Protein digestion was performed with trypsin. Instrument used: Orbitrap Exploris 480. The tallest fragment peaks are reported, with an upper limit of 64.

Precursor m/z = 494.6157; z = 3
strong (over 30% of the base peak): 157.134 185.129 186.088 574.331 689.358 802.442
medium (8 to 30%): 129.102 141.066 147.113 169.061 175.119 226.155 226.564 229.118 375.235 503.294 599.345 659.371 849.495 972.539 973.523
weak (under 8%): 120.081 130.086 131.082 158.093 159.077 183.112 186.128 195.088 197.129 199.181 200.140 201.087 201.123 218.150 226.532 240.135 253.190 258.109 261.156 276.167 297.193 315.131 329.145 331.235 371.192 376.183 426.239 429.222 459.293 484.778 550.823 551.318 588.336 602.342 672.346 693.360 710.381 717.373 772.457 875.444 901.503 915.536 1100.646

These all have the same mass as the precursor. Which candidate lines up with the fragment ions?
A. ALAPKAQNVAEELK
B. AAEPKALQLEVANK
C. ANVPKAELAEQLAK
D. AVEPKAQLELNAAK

(C)
Matches among the b and y ions: 3 for A, 3 for B, 14 for C and 2 for D.

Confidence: 99%
Ion assignments:
186.088: b_2
129.102: y_1-H2O
972.539: y_9
659.371: y_6
599.345: y_11++
169.061: b_2-NH3
147.113: y_1
218.150: y_2
201.123: y_2-NH3
588.336: y_5
158.093: a_2
130.086: y_1-NH3
693.360: b_7-NH3
901.503: y_8
459.293: y_4
329.145: int AEQ
772.457: y_7
1100.646: y_10
710.381: b_7
331.235: y_3
200.140: y_2-H2O
371.192: int EQL
550.823: y_10++
297.193: int PKA
Probably co-isolated: ALIDAQVTR (2+, m/z 493.78): y_1 175.119, b_2 185.129, y_2 276.167, y_3 375.235, y_4 503.294, y_5 574.331, y_6 689.358, y_7 802.442